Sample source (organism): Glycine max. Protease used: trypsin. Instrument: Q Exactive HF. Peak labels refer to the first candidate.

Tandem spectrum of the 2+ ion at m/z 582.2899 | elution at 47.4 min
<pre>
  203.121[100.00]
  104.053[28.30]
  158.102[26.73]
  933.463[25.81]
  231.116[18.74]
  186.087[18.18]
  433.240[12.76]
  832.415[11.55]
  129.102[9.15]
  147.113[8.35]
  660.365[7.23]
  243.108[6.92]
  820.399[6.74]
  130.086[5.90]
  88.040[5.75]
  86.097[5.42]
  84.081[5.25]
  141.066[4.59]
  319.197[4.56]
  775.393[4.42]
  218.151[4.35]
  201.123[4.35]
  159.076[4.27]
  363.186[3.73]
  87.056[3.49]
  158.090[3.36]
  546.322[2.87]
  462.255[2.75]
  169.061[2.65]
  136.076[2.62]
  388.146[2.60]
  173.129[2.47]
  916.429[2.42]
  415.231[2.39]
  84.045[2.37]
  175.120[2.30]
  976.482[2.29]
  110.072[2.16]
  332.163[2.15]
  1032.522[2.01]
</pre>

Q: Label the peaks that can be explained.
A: y(1) = 147.113 | y(2) = 218.151 | y(3) = 319.197 | y(4) = 433.240 | y(5) = 546.322 | y(6) = 660.365 | y(7) = 775.393 | y(8) = 832.415 | y(9) = 933.463 | y(10) = 1032.522 | b(2) = 231.116 | b(3) = 332.163 | y(1)-H2O = 129.102 | y(1)-NH3 = 130.086 | y(2)-NH3 = 201.123 | y(4)-H2O = 415.231 | y(9)-NH3 = 916.429 | a(2) = 203.121 | internal-TG-H2O = 141.066 | internal-TG = 159.076 | internal-TGDN = 388.146 | imm K-NH3 = 84.081 | imm L/I = 86.097 | imm N = 87.056 | imm D = 88.040 | imm M = 104.053

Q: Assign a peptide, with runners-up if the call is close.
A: MVTGDNINTAK (secure, 99%)